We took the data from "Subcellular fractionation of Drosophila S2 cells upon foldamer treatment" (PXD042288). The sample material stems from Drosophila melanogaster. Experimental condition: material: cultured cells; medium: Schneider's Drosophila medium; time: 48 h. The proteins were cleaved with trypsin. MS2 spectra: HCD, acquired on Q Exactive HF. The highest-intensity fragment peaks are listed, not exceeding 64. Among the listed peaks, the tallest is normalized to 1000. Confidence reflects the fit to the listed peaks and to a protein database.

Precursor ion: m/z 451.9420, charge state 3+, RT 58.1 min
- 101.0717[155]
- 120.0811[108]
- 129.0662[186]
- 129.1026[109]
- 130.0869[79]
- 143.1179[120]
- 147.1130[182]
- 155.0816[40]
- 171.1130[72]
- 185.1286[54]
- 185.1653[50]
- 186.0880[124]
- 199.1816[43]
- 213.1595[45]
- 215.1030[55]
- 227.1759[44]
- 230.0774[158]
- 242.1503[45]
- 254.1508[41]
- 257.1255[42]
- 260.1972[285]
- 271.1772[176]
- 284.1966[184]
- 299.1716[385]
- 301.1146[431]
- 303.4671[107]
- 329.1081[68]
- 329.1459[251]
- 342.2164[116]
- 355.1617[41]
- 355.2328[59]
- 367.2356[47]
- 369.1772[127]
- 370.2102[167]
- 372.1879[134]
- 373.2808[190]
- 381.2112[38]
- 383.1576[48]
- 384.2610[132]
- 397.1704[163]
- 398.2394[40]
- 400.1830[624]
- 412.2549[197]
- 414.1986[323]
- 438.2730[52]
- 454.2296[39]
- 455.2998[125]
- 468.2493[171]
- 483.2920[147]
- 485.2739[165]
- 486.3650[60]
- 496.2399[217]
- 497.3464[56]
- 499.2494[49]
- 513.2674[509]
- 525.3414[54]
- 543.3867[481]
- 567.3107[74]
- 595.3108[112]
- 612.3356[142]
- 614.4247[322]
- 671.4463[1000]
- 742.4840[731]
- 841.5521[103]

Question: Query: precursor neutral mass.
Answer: The m/z less the proton mass (1.00728), all multiplied by 3, is 1352.804 Da.

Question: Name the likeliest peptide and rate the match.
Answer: VDNALVAGAGLILK (confident, 99%)

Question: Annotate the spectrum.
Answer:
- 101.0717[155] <internal AG-CO>
- 120.0811[108] <unassigned>
- 129.0662[186] <internal AG>
- 129.1026[109] <y1-H2O>
- 130.0869[79] <y1-NH3>
- 143.1179[120] <internal VA-CO>
- 147.1130[182] <y1>
- 155.0816[40] <unassigned>
- 171.1130[72] <internal VA>
- 185.1286[54] <internal AL>
- 185.1653[50] <internal LV-CO>
- 186.0880[124] <internal NA>
- 199.1816[43] <internal LI-CO>
- 213.1595[45] <internal LV>
- 215.1030[55] <b2>
- 227.1759[44] <internal LI>
- 230.0774[158] <internal DN>
- 242.1503[45] <internal AGL>
- 254.1508[41] <unassigned>
- 257.1255[42] <internal AGAG>
- 260.1972[285] <y2>
- 271.1772[176] <unassigned>
- 284.1966[184] <internal ALV>
- 299.1716[385] <internal NAL>
- 301.1146[431] <internal DNA>
- 303.4671[107] <unassigned>
- 329.1081[68] <unassigned>
- 329.1459[251] <b3>
- 342.2164[116] <unassigned>
- 355.1617[41] <unassigned>
- 355.2328[59] <internal ALVA>
- 367.2356[47] <unassigned>
- 369.1772[127] <unassigned>
- 370.2102[167] <unassigned>
- 372.1879[134] <a4>
- 373.2808[190] <y3>
- 381.2112[38] <unassigned>
- 383.1576[48] <b4-NH3>
- 384.2610[132] <unassigned>
- 397.1704[163] <unassigned>
- 398.2394[40] <internal NALV>
- 400.1830[624] <b4>
- 412.2549[197] <unassigned>
- 414.1986[323] <internal DNAL>
- 438.2730[52] <unassigned>
- 454.2296[39] <unassigned>
- 455.2998[125] <unassigned>
- 468.2493[171] <unassigned>
- 483.2920[147] <unassigned>
- 485.2739[165] <a5>
- 486.3650[60] <y4>
- 496.2399[217] <b5-NH3>
- 497.3464[56] <unassigned>
- 499.2494[49] <unassigned>
- 513.2674[509] <b5>
- 525.3414[54] <unassigned>
- 543.3867[481] <y5>
- 567.3107[74] <unassigned>
- 595.3108[112] <b6-NH3>
- 612.3356[142] <b6>
- 614.4247[322] <y6>
- 671.4463[1000] <y7>
- 742.4840[731] <y8>
- 841.5521[103] <y9>

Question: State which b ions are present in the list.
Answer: b2, b3, b4, b5 and b6.

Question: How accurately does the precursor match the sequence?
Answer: The calculated value is m/z 451.9415, and the resulting error is +1.0 ppm.

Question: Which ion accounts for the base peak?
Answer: Ion: y7. m/z: 671.4463. Corresponds to the last 7 residues (GAGLILK), charge 1+.

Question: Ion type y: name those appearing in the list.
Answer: y1, y2, y3, y4, y5, y6, y7, y8 and y9.